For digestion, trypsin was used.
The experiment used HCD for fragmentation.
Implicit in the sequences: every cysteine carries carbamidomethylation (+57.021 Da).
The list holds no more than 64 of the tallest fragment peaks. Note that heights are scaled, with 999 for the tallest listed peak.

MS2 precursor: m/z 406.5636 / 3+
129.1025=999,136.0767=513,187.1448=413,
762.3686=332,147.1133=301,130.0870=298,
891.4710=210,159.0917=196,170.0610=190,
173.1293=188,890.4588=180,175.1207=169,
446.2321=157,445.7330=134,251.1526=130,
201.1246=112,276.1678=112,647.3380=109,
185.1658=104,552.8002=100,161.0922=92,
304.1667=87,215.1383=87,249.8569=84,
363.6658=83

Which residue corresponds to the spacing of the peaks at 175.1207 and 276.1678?
It works out to 101.0471, which fits threonine (T) (residue mass 101.0477).

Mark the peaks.
  175.1207 y1
  187.1448 a2
  215.1383 b2
  276.1678 y2
  445.7330 y7^2
  552.8002 y9^2
  647.3380 y5
  762.3686 y6
  890.4588 y7

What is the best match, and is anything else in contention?
#1 LTIKDEEITR (99%)

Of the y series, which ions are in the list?
y1, y2, y5, y6, y7 and y9.

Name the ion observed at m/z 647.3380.
The peak at m/z 647.3380 is assigned to y5, which represents the last 5 residues (EEITR), charge 1+.

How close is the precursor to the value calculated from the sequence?
The error is +2.2 ppm relative to the theoretical m/z of 406.5627.

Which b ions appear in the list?
b2.